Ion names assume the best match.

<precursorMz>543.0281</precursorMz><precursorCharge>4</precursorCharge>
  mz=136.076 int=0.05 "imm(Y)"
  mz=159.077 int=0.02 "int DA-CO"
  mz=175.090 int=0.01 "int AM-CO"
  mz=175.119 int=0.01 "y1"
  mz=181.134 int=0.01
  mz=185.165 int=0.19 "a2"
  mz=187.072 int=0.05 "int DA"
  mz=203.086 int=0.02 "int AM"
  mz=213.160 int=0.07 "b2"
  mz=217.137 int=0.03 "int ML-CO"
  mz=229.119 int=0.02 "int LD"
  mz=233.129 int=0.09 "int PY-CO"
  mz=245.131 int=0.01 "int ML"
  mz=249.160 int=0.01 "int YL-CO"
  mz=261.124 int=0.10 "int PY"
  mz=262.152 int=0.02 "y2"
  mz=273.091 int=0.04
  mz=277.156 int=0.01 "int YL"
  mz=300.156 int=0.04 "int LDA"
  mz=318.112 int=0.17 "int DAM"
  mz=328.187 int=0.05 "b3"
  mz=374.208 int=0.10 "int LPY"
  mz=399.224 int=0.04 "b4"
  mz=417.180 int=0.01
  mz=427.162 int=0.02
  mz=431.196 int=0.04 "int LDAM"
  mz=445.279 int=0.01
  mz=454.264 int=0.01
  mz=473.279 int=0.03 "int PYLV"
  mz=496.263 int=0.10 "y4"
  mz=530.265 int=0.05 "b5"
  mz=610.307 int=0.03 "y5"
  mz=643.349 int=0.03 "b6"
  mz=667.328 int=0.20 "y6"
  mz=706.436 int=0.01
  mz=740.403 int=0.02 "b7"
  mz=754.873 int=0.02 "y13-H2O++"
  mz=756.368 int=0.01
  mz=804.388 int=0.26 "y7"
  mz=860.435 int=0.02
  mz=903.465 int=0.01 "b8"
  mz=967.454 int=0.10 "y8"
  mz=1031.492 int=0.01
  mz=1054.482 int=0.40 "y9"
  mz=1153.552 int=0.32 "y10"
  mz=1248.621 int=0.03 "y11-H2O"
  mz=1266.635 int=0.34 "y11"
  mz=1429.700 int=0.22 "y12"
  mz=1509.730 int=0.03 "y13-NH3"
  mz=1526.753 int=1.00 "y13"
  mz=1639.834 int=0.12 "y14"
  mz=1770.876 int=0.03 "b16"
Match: VLDAMLPYLVSYHGNPHSR
Confidence in the match: 99%
Elemental formula: C98H149N27O27S
Calculated monoisotopic mass: 2168.0837 Da
Mass error: -0.2 ppm
Intensity explained: 97%
Bond coverage: 17 of 18
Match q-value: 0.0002

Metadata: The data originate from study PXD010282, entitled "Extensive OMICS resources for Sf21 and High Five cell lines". Species listed for the study: Spodoptera frugiperda and Trichoplusia ni. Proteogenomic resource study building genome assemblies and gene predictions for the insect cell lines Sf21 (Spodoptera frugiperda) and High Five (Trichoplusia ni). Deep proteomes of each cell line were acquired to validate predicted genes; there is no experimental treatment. Sample details: strain: High Five; material: cells; extract: tryptic peptides, high pH reversed-phase prefractionated; method: MaxQuant Andromeda peak list, HCD FTMS. Proteins were subjected to digestion with trypsin. Note that fragments of known charge are reported as if singly charged.